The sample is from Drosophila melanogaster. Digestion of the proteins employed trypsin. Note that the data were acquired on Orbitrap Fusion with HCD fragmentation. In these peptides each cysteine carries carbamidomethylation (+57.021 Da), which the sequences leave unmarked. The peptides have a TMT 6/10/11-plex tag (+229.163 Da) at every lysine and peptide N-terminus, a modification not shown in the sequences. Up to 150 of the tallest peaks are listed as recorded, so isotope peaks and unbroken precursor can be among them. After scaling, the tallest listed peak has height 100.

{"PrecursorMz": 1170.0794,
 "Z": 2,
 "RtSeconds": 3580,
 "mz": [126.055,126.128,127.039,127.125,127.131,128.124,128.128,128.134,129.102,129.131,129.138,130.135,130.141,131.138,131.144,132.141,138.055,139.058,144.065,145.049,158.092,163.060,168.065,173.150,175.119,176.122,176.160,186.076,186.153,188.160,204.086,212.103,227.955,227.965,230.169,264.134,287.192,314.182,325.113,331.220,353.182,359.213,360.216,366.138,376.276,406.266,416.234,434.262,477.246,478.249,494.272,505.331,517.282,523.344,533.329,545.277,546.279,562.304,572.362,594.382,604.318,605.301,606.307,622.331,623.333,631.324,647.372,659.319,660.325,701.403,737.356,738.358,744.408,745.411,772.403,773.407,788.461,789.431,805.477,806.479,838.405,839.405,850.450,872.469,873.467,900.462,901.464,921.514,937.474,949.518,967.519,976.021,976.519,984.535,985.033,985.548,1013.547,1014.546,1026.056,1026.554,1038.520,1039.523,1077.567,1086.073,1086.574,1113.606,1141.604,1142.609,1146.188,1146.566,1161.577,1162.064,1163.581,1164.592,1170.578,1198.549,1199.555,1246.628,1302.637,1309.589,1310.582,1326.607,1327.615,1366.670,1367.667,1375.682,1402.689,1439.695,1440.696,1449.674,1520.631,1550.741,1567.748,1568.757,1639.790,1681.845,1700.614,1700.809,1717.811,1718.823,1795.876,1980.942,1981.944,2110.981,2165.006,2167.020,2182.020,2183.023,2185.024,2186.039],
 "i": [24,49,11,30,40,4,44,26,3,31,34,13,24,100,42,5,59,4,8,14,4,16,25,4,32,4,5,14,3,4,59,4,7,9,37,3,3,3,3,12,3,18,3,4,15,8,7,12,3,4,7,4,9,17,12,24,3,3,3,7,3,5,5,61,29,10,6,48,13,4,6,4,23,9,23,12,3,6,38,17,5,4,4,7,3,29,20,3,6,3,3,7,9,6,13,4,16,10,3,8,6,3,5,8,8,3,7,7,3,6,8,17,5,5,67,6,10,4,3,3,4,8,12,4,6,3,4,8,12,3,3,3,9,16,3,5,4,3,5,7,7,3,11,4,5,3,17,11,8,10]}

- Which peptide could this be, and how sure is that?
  {"EGENIQLQCTVTDQYGVR": "99%"}

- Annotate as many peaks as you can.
  126.13 → tag reporter
127.13 → tag reporter
127.13 → tag reporter
128.12 → tag reporter
128.13 → tag reporter
128.13 → tag reporter
129.13 → tag reporter
129.14 → tag reporter
130.14 → tag reporter
130.14 → tag reporter
131.14 → tag reporter
131.14 → tag reporter
132.14 → tag reporter+i
158.09 → y(1)-17
175.12 → y(1)
176.12 → y(1)+i
230.17 → whole tag
314.18 → y(3)-17
331.22 → a(1)
359.21 → b(1)
360.22 → b(1)+i
416.23 → b(2)
477.25 → y(4)-17
494.27 → y(4)
517.28 → a(3)
545.28 → b(3)
546.28 → b(3)+i
605.30 → y(5)-17
622.33 → y(5)
623.33 → y(5)+i
631.32 → a(4)
659.32 → b(4)
660.33 → b(4)+i
737.36 → y(6)
738.36 → y(6)+i
744.41 → a(5)
745.41 → a(5)+i
772.40 → b(5)
773.41 → b(5)+i
838.41 → y(7)
839.41 → y(7)+i
872.47 → a(6)
873.47 → a(6)+i
900.46 → b(6)
901.46 → b(6)+i
937.47 → y(8)
985.55 → a(7)
1013.55 → b(7)
1014.55 → b(7)+i
1038.52 → y(9)
1039.52 → y(9)+i
1113.61 → a(8)
1141.60 → b(8)
1142.61 → b(8)+i
1198.55 → y(10)
1309.59 → y(11)-17
1310.58 → y(11)-17+i
1326.61 → y(11)
1327.62 → y(11)+i
1402.69 → b(10)
1439.70 → y(12)
1440.70 → y(12)+i
1567.75 → y(13)
1700.81 → b(13)-17
1717.81 → b(13)
1718.82 → b(13)+i
1980.94 → y(17)